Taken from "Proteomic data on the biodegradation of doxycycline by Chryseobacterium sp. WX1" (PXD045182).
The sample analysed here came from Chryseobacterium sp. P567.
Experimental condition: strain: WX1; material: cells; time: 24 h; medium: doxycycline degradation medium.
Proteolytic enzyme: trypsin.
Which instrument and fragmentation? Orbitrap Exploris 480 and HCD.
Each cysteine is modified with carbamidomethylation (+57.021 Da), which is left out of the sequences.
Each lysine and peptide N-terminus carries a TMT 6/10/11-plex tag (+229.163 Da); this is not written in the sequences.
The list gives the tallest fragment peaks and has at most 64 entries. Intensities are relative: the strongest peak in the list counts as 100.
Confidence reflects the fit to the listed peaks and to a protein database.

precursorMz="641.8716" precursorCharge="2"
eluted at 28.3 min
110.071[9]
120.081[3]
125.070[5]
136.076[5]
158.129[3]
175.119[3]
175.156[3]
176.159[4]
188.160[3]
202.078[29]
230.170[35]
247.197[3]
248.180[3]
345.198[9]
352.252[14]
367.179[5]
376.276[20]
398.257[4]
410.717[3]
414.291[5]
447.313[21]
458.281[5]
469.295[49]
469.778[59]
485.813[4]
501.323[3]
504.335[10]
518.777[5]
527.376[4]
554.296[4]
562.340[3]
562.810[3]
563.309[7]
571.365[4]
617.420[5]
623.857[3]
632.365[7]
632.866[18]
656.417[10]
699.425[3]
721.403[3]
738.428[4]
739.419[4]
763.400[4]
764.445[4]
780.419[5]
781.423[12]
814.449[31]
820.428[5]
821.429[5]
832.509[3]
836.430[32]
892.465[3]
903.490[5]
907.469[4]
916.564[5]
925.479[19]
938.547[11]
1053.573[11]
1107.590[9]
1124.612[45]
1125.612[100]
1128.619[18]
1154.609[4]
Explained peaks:
y1 +K: 376.276
y2 +A: 447.313
y6: 938.547
y6++: 469.778
b1 +D: 345.198
b2 +L: 458.281
b3 +L: 571.365
b4 +Q: 699.425
b5 +D(+21.98): 836.430
b6 +A: 907.469
parent-H2O++: 632.866
intact tag: 230.170
Suggested sequence: DLLQDAK and a sodium ion in place of a proton (+21.982 Da), position not fixed by the fragments, probability 90%
Observed mass: 1281.729 Da